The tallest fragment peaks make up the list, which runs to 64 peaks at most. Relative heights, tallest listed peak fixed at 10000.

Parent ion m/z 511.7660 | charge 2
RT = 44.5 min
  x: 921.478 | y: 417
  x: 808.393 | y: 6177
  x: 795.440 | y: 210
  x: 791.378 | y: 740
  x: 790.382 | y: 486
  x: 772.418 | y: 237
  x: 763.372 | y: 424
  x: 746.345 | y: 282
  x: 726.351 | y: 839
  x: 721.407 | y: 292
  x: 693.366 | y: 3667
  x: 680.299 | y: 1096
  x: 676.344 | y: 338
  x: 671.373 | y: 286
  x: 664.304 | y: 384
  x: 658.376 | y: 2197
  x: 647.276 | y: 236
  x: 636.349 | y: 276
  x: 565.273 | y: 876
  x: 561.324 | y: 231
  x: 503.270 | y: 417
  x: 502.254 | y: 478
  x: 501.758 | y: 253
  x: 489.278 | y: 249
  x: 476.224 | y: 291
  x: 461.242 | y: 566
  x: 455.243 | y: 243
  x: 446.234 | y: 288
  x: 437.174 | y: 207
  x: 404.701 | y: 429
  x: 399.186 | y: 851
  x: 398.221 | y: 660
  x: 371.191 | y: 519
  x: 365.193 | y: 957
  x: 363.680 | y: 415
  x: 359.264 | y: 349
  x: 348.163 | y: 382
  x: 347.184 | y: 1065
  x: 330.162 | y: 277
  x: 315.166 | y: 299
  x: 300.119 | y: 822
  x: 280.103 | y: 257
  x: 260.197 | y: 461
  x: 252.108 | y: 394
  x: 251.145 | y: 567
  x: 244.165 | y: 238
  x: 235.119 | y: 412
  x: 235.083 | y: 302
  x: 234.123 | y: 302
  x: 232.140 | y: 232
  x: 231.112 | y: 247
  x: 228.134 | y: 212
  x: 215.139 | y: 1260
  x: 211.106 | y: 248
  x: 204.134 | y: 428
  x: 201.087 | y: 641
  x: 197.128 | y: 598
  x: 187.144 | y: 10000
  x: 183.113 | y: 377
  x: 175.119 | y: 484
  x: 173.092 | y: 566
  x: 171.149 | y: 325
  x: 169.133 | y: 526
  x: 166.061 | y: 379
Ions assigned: 204.134 [y2]; 489.278 [y4]; 636.349 [y5]; 693.366 [y6]; 347.184 [y6++]; 808.393 [y7]; 404.701 [y7++]; 921.478 [y8]; 461.242 [y8++]; 215.139 [b2]; 330.162 [b3]; 315.166 [y3-H2O]; 676.344 [y6-NH3]; 790.382 [y7-H2O]; 197.128 [b2-H2O]; 187.144 [a2]; 476.224 [int DGFR]
Peptide candidates:
#1 TLDGFREGK (very strong)
Modifications: none
Chemical formula: C44H71N13O15
Theoretical neutral mass: 1021.5193 Da
Precursor mass error: -1.8 ppm
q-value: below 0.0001
Protein: DEAD-box ATP-dependent RNA helicase RhpA (rhlE, Q5LTH1)
Protein positions: 294-302
Protein's organism: Ruegeria pomeroyi
Stretches of unproven order: R6-E7, G8-K9
Looks chimeric with: LNHPSDVLK (2+, m/z 511.78): 228.134 [b2]; 260.197 [y2]; 359.264 [y3]; 365.193 [b3]; 561.324 [y5]; 658.376 [y6]; 664.304 [b6]; 763.372 [b7]; 795.440 [y7]

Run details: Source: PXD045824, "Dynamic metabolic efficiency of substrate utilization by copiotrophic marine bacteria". The study's record names Alteromonas macleodii and Ruegeria pomeroyi DSS-3. The sample: strain: DSS-3; material: cells; medium: acetate. The sample was digested using trypsin. Instrument = Orbitrap Fusion.